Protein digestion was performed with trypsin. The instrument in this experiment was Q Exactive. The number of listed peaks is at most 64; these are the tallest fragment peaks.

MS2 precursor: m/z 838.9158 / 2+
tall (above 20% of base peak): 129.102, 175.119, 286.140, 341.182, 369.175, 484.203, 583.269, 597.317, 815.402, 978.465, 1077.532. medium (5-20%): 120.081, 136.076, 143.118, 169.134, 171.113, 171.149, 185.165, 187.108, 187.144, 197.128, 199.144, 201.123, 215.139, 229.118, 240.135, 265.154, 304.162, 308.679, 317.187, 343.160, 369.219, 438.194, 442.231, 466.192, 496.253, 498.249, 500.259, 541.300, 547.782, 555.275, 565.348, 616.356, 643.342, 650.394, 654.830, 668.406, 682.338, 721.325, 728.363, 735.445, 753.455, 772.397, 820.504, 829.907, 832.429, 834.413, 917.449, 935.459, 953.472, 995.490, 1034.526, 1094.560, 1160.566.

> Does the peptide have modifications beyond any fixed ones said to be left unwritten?
Modified: yes (cyclisation to pyroglutamate on the N-terminus).

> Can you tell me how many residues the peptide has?
It contains 15 residues.

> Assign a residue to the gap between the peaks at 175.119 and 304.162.
Here the gap is 129.043, a match for glutamate (E) with its residue mass of 129.043.

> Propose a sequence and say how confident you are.
[Gln->pyro-Glu]-QSGLDVVYSEVGRER
Confidence: secure, 99%

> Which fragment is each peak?
136.076	imm. Y
143.118	int(GL-CO)
171.113	int(GL)
171.149	int(VV-CO)
175.119	y1
199.144	int(VV)
201.123	int(LD-CO)
229.118	int(LD)
286.140	int(GLD)
304.162	y2
341.182	a4
369.175	b4
466.192	b5-H2O
484.203	b5
498.249	y8(2+)
500.259	y4-NH3
547.782	y9(2+)
555.275	a6
583.269	b6
597.317	y10(2+)
616.356	y5
654.830	y11(2+)
682.338	b7
728.363	y6-NH3
815.402	y7-NH3
829.907	prec-H2O(2+)
832.429	y7
978.465	y8-NH3
995.490	y8
1077.532	y9-NH3
1094.560	y9

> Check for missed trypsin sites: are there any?
The number of missed sites is 1: after R13.

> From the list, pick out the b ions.
b4, b5, b6 and b7.

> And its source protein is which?
RRM domain-containing protein (CC77DRAFT_1057555, A0A177DZC4, Alternaria alternata), residues 124 to 138; number of other genes with the same peptide: 1.